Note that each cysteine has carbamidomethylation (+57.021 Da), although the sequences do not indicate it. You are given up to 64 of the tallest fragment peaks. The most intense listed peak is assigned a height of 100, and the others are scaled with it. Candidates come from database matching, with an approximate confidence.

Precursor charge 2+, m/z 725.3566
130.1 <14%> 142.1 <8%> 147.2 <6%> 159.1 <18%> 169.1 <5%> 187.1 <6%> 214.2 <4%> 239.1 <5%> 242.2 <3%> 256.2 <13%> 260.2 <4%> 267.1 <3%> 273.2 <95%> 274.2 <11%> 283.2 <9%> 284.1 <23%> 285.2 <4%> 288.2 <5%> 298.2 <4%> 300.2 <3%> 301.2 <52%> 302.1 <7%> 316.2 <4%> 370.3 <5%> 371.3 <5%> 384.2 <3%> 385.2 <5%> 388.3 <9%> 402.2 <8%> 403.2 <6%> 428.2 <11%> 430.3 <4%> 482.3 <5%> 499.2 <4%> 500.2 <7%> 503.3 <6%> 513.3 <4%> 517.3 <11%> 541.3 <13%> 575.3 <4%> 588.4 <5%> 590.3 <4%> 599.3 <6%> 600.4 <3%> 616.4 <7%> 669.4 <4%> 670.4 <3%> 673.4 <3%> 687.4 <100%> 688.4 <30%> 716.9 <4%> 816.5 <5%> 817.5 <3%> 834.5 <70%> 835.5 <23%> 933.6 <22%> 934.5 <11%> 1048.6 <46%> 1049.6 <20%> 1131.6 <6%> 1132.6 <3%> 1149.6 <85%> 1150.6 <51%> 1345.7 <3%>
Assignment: NWTDVFPSDQIK
Probability correct: 0.99
Formula: C66H96N16O21; Backbone bonds with an ion: 10 of 11; Protein: Sulfotransferase (Nmar_0166, A9A1U1); Species: Nitrosopumilus maritimus; Order not fixed by the main ion series: N1-W2
Peak annotations: 130.1 y1-NH3, 147.2 y1, 159.1 Imm-W, 242.2 y2-H2O, 260.2 y2, 273.2 a2, 283.2 b2-H2O, 284.1 b2-NH3, 301.2 b2, 370.3 y3-H2O, 384.2 b3-H2O, 385.2 b3-NH3, 388.3 y3, 402.2 b3, 499.2 b4-H2O, 500.2 b4-NH3, 503.3 y4, 517.3 b4, 575.3 y10(2+), 588.4 a5, 590.3 y5, 599.3 b5-NH3, 616.4 b5, 669.4 y6-H2O, 687.4 y6, 688.4 y6+i, 816.5 y7-H2O, 834.5 y7, 835.5 y7+i, 933.6 y8, 934.5 y8+i, 1048.6 y9, 1049.6 y9+i, 1131.6 y10-H2O, 1149.6 y10, 1150.6 y10+i

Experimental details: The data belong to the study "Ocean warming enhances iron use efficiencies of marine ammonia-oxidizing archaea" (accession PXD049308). Origin (species): Nitrosopumilus maritimus SCM1. Experimental condition: strain: SCM1; material: whole cells; medium: trace metal clean medium with 1 mM ammonia. Digestion enzyme: trypsin. These spectra were measured on Orbitrap Fusion. Expect fragment mass errors of up to 0.5 m/z.